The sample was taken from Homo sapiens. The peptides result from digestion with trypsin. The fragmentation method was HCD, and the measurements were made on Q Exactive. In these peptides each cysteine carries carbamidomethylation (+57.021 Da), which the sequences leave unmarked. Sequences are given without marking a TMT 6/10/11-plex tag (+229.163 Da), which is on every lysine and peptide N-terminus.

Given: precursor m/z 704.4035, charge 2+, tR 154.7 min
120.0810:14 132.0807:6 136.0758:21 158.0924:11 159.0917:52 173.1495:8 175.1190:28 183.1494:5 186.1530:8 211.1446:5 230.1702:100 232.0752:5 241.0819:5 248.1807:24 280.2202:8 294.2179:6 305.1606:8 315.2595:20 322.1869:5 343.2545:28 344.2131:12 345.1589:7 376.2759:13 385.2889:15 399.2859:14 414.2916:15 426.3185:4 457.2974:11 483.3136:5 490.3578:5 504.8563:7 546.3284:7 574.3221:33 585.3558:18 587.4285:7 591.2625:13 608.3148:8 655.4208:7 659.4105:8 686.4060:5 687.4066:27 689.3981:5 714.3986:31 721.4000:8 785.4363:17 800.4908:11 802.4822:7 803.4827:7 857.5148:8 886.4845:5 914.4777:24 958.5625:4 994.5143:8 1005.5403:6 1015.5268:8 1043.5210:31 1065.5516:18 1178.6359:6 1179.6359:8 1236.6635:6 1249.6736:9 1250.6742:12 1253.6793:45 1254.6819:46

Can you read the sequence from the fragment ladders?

The neutral mass is 1406.792 Da for the 2+ precursor at m/z 704.4035.

y ladder, starting at 19.018 for water plus a proton, read from the C-terminus:
y1 175.1190: +156.1012 = R
y2 322.1869: +147.0679 = F
y? 608.3148: +286.1279 = a gap, left open
y? 721.4000: +113.0852 = L/I
y? 994.5143: +273.1143 = a gap that may be C(+57.02) + L/I, or S + W (this step gives no order)
y? 1065.5516: +71.0373 = A
Interval from the last y ion to the full peptide (MH+): 342.25 = L/I with the terminal +229.16

b-ion ladder, read starting at the N-terminus, from a single proton (1.007):
b1 343.2545: +342.2472 = L/I with the terminal +229.16
b2 414.2916: +71.0371 = A
b3 574.3221: +160.0305 = C(+57.02)
b4 687.4066: +113.0845 = L/I
b5 800.4908: +113.0842 = L/I
b6 857.5148: +57.0240 = G
b7 958.5625: +101.0477 = T
From the final b ion to the whole peptide (MH+ minus water): 431.23 = a gap, left open

The complement of y 322.1869 lies 128.06 from b 958.5625: Q

The match is the peptide LACIIGTQFR. Its calculated mass is 1406.791 Da. The steps do not tell L from I, so the letters chosen there are not shown by the ladders.

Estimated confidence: 99%
Fragment matches: 230.17 [whole tag] | 574.32 [b3] | 343.25 [b1] | 175.12 [y1] | 687.41 [b4] | 315.26 [a1] | 1065.55 [y9] | 414.29 [b2] | 120.08 [imm F] | 158.09 [y1-NH3] | 800.49 [b5] | 608.31 [y5] | 721.40 [y6] | 305.16 [y2-NH3] | 659.41 [a4] | 857.51 [b6] | 994.51 [y8] | 546.33 [a3] | 345.16 [internal-ACI] | 322.19 [y2] | 958.56 [b7]